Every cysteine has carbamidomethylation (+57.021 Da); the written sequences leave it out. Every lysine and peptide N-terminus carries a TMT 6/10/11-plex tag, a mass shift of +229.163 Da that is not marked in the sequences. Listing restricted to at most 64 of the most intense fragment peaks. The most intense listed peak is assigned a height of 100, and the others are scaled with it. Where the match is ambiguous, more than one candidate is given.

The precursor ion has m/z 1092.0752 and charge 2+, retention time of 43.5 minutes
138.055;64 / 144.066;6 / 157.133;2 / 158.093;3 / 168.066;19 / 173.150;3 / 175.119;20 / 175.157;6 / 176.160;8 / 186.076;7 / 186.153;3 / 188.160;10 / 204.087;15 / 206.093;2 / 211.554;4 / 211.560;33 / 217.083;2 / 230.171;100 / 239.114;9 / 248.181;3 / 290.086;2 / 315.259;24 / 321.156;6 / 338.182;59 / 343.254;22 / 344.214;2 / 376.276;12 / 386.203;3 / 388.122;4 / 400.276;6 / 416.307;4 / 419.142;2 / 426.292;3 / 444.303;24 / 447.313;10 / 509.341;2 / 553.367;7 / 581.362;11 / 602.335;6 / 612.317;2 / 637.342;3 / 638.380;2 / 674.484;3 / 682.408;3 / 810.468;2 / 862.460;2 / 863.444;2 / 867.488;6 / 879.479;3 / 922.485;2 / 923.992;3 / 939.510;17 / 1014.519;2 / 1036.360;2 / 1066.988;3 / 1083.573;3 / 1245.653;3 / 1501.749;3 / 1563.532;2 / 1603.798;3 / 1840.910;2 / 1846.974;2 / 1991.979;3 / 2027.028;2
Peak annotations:
| m/z | ion |
|---|---|
| 175.119 | y1 +R |
| 338.182 | y2 +Y |
| 810.468 | y4 +KD |
| 939.510 | y5 +E |
| 1501.749 | y10 |
| 1840.910 | y13 +THT |
| 343.254 | b1 +I |
| 444.303 | b2 +T |
| 581.362 | b3 +H |
| 682.408 | b4 +T |
| 867.488 | b6 +GQ |
| 158.093 | y1-NH3 |
| 321.156 | y2-NH3 |
| 922.485 | y5-NH3 |
| 426.292 | b2-H2O |
| 315.259 | a1 |
| 416.307 | a2 |
| 553.367 | a3 |
| 1083.573 | p-NH3(2+) |
| 386.203 | int TGQV |
| 602.335 | int DEK |
| 230.171 | cleaved tag |
Peptide matches:
1) ITHTGQVYDEKDYR | firm, 99%
Mods: only the fixed ones
Molecular formula: C91[13C]8H153N23[15N]2O30
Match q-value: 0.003
Neutral mass: 2182.136 Da
Order taken from the database: G5-Q6, V7-D9, K11-D12

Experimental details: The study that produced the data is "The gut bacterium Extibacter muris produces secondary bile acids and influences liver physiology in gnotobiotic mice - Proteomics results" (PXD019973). The analysed material came from Mus musculus. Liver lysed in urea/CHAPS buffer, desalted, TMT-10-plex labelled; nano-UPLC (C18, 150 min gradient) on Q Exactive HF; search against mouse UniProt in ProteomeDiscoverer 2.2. Recorded for this sample: material: liver. The enzyme used for digestion was trypsin. Acquired on Q Exactive HF.